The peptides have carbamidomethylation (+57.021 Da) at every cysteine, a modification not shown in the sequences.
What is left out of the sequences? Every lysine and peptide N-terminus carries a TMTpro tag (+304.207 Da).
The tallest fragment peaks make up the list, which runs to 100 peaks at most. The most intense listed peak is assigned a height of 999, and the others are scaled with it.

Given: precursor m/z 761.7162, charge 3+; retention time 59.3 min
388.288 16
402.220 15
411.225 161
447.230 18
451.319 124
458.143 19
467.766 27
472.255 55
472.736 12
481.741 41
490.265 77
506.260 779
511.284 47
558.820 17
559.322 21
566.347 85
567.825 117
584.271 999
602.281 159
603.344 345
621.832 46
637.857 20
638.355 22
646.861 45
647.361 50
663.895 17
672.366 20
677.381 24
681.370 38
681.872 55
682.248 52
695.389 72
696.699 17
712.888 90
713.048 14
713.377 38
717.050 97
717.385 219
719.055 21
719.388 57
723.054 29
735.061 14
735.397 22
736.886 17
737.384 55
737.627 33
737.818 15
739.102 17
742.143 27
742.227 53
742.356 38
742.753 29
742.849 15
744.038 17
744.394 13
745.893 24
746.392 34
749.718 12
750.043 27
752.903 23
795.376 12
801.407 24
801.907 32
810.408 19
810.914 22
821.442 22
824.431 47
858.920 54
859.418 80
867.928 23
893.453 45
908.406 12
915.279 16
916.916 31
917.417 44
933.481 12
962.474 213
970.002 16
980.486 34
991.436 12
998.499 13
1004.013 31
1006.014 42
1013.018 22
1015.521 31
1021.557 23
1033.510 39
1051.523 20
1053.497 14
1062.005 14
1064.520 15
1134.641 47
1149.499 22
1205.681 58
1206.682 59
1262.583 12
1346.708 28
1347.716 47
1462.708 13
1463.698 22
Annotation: y_1 +K 451.319 | y_2 +D 566.347 | y_3 +E 695.389 | y_4 +E 824.431 | y_5 +S[Phospho] 991.436 | y_7 +AS 1149.499 | y_8 +I 1262.583 | y_10 +LS 1462.708 | b_5 821.442 | b_5^2+ 411.225 | b_6^2+ +L 467.766 | b_7 +S 1021.557 | b_7^2+ 511.284 | b_8 +I 1134.641 | b_8^2+ 567.825 | b_9 +A 1205.681 | b_9^2+ 603.344 | b_10^2+ +S 646.861 | b_14^2+ 916.916 | y_3-H2O 677.381 | y_5-H3PO4 893.453 | y_5-H3PO4^2+ 447.230 | y_6-H3PO4 980.486 | y_7-H3PO4 1051.523 | b_5-H2O^2+ 402.220 | b_8-H2O^2+ 558.820 | b_10-H2O^2+ 637.857 | b_11-H3PO4^2+ 681.370 | b_12-H3PO4^2+ 745.893 | b_13-H3PO4^2+ 810.408 | b_14-H3PO4^2+ 867.928 | b_14-NH3^2+ 908.406 | b_8-H2O^2+ iso1 559.322 | b_10-H2O^2+ iso1 638.355 | b_10^2+ iso1 647.361 | b_11-H3PO4^2+ iso1 681.872 | b_12-H3PO4^2+ iso1 746.392 | b_13-H3PO4^2+ iso1 810.914 | b_14^2+ iso1 917.417 | b_9 iso1 1206.682
Rank 1: RASSDLSIASS[Phospho]EEDK, 95%
Modified residues: phosphorylation on S11 | Formula: C79[13C]14H158N21[15N]4O38P | Theoretical neutral mass: 2282.1288 Da | Mass error: -0.9 ppm | Protein: STE20-like serine/threonine-protein kinase (Slk, O54988) | Protein positions: 338-352 | Organism: Mus musculus

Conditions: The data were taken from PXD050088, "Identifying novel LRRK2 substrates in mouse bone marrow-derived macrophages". The material is from Mus musculus. Experimental condition: material: bone marrow-derived macrophages. Enzyme: trypsin. Acquisition: CID on Orbitrap Eclipse.